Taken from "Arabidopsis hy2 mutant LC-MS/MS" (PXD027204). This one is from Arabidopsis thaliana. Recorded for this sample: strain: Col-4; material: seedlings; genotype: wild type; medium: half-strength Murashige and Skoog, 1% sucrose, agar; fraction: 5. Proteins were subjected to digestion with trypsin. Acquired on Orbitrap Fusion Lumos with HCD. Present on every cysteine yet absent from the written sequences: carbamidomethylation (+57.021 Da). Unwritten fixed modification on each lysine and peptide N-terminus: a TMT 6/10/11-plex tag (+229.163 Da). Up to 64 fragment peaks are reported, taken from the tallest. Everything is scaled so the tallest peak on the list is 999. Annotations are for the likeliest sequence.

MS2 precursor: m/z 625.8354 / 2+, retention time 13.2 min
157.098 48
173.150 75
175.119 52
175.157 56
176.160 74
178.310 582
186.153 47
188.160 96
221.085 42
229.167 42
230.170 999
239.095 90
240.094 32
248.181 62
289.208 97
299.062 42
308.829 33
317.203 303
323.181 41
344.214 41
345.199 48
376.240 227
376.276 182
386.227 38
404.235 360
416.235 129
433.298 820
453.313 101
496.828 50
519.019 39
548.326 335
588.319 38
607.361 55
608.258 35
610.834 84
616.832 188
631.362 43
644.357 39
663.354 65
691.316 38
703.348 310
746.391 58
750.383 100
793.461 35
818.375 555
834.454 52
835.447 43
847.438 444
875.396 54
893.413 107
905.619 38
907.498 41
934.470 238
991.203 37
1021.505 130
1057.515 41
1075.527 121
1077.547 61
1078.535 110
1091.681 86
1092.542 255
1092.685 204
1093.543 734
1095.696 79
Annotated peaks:
376.276 y1 +K
433.298 y2 +G
548.326 y3 +N(+0.98)
663.354 y4 +D
750.383 y5 +S
847.438 y6 +P
934.470 y7 +S
317.203 b1 +S
404.235 b2 +S
588.319 b4 +PS
703.348 b5 +D
818.375 b6 +N(+0.98)
875.396 b7 +G
386.227 b2-H2O
289.208 a1
376.240 a2
616.832 precursor-H2O++
230.170 intact tag
Candidates, best first:
#1 SSPSDN(+0.98)GK 0.99
Modifications: deamidation on N6 | Formula: C46[13C]8H89N11[15N]2O20 | Calculated monoisotopic mass: 1249.6556 Da | Error: +0.5 ppm | Explained intensity: 55% | Stretches of unproven order: none